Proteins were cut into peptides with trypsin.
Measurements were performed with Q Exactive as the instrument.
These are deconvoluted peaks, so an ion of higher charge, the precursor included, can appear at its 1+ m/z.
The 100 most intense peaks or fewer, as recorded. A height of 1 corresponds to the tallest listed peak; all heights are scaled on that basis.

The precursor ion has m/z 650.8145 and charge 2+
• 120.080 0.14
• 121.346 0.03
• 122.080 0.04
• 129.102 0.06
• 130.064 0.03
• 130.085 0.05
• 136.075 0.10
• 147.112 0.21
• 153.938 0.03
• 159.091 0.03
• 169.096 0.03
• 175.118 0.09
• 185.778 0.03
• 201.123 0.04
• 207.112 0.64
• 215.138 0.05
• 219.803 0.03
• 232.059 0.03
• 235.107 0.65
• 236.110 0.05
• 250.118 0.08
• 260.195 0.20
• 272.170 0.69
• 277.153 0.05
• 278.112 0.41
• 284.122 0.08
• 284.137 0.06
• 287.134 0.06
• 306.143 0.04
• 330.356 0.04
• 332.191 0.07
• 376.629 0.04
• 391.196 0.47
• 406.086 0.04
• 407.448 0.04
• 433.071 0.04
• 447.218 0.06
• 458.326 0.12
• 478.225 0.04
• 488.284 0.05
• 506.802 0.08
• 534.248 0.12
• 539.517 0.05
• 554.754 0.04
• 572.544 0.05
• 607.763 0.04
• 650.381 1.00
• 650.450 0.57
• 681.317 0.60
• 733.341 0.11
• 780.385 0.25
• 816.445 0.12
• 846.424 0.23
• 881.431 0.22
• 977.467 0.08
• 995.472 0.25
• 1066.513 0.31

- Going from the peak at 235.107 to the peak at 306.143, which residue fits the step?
  The difference is 71.036, which corresponds to alanine (A), residue mass 71.037.

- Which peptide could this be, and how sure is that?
  SFANTVFSDGQK - 0.99

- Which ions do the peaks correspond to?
  235.107 -> b2, 207.112 -> a2, 681.317 -> y6, 1066.513 -> y10, 780.385 -> y7, 995.472 -> y9, 881.431 -> y8, 147.112 -> y1, 120.080 -> F immonium, 534.248 -> y5, 977.467 -> y9-H2O, 332.191 -> y3, 287.134 -> int. ANT, 447.218 -> y4, 129.102 -> y1-H2O, 130.085 -> y1-NH3, 236.110 -> b2 M+1, 306.143 -> b3, 201.123 -> int. TV

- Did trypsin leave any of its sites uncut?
  No.